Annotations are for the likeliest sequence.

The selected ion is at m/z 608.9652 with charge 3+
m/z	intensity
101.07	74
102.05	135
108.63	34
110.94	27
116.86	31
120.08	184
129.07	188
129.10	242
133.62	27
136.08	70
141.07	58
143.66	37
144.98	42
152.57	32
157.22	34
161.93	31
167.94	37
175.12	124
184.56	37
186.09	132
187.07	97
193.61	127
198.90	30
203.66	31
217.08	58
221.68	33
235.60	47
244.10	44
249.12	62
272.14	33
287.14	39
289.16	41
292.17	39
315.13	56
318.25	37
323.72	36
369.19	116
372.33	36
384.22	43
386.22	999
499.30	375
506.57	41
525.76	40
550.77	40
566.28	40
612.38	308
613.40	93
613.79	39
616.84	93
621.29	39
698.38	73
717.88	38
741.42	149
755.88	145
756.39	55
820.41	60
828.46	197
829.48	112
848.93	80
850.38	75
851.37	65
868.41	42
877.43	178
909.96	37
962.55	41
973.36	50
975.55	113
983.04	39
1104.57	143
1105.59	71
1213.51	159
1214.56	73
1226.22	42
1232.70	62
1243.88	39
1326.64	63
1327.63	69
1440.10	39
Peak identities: 175.12 y1 +R; 289.16 y2 +N; 386.22 y3 +P; 193.61 y3^2; 499.30 y4 +L; 612.38 y5 +L; 741.42 y6 +E; 828.46 y7 +S; 1104.57 y9 +EF; 616.84 y10^2 +K; 755.88 y12^2 +N(deam)Y; 820.41 y13^2 +E; 566.28 y14^3 +G; 877.43 y15^2 +G; 129.07 b2 +AG; 186.09 b3 +G; 315.13 b4 +E; 1213.51 b11; 272.14 y2-NH3; 369.19 y3-NH3; 868.41 y15-H2O^2; 101.07 a2; 287.14 a4; 187.07 int. GE; 217.08 int. SE; 244.10 int. GGE; 292.17 int. YK; 102.05 immonium E; 120.08 immonium F; 136.08 immonium Y
Possible peptides:
#1 AGGEN(deam)YKEFSELLPNR, 99%
Modified residues: deamidation on N5 | Calculated monoisotopic mass: 1823.8690 Da | Source protein: Thyroglobulin (TG, P01266) | Organism: Homo sapiens | Precursor neutral mass: 1823.874 Da | Residues whose order the peaks leave open: N5-Y6, E8-F9

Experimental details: Sample species: Homo sapiens. The digestion used trypsin. These are HCD spectra.